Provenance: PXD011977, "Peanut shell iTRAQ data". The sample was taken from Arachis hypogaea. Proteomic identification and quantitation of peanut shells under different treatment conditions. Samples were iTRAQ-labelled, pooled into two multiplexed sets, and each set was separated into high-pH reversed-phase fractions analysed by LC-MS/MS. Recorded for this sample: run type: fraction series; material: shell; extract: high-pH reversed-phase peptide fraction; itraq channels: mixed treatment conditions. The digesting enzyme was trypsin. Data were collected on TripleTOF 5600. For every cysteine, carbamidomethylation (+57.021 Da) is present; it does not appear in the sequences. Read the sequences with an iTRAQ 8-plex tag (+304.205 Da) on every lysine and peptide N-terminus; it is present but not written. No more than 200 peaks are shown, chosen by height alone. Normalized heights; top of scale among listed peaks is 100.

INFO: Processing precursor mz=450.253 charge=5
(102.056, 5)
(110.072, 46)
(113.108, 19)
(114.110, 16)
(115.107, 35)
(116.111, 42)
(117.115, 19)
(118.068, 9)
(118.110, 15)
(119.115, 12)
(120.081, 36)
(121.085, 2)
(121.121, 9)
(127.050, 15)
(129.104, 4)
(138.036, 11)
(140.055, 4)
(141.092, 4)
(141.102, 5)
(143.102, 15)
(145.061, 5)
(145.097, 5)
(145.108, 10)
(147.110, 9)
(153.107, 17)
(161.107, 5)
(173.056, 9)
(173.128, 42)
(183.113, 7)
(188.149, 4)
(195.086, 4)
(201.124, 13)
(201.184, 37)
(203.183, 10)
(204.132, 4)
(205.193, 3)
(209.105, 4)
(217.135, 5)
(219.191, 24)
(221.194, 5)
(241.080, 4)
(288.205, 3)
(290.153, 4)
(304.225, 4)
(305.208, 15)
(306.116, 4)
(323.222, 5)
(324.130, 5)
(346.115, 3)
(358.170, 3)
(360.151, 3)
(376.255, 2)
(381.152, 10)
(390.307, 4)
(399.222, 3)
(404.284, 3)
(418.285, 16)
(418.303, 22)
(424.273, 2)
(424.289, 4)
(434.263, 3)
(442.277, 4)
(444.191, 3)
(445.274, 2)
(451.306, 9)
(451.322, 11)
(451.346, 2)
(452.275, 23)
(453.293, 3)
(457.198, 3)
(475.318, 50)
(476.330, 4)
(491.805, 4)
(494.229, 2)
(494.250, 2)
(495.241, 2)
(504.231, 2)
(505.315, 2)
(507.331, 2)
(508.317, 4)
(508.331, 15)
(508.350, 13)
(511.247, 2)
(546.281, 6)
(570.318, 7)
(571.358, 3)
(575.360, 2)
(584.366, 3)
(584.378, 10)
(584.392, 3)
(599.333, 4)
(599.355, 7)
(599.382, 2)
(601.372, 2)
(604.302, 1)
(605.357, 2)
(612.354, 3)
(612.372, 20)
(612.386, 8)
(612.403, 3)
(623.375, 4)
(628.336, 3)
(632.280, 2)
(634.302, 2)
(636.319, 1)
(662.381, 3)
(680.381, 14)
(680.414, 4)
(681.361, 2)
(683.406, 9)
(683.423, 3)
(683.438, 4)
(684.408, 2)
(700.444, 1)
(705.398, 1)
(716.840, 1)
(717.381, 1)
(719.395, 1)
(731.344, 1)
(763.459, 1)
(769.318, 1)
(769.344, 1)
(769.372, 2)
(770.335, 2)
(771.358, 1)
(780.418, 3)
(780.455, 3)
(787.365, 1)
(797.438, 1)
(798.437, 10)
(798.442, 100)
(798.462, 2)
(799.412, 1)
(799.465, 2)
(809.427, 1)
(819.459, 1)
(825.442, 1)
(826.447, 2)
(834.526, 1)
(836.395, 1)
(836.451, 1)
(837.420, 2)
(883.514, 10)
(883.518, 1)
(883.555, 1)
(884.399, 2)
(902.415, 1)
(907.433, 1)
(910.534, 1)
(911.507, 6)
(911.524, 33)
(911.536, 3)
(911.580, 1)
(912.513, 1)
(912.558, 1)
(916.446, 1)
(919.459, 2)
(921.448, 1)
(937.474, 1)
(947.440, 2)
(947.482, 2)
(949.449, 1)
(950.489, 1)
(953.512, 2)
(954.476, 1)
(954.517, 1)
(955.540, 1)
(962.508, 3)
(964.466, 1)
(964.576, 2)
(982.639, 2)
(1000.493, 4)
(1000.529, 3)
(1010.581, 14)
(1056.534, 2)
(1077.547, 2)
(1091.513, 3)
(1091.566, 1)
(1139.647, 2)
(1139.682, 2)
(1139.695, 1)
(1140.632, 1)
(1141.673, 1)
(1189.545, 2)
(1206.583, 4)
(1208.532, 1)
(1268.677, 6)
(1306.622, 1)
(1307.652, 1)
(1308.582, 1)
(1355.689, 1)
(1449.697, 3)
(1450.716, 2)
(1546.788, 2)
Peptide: LGHADLVEEVSLGDGK
ID confidence: high, 99%
Lower-ranked matches: nothing close
Modifications: only the fixed ones
Chemical formula: C84[13C]14H163N25[15N]2O32
Calculated monoisotopic mass: 2246.2368 Da
Backbone bonds with an ion: 12 of 15
Order not fixed by the main ion series: V10-L12, G15-K16
Fragment ions: imm. E = 102.056; imm. H = 110.072; reporter ion = 113.108; reporter ion = 114.110; reporter ion = 115.107; reporter ion = 116.111; reporter ion = 117.115; reporter ion = 118.110; reporter ion = 119.115; reporter ion = 121.121; internal-HAD = 324.130; internal-GHAD = 381.152; a1 = 390.307; internal-ADLV = 399.222; b1 = 418.303; b2 = 475.318; y2 = 508.331; b8^2+ = 570.318; a3 = 584.378; y3-18 = 605.357; b3 = 612.372; y3 = 623.375; y4-18 = 662.381; y4 = 680.381; b4 = 683.423; b5-18 = 780.418; b5 = 798.442; y13-18^2+ = 809.427; b6 = 911.524; b7 = 1010.581; y8-17 = 1091.566; b8 = 1139.647; b9 = 1268.677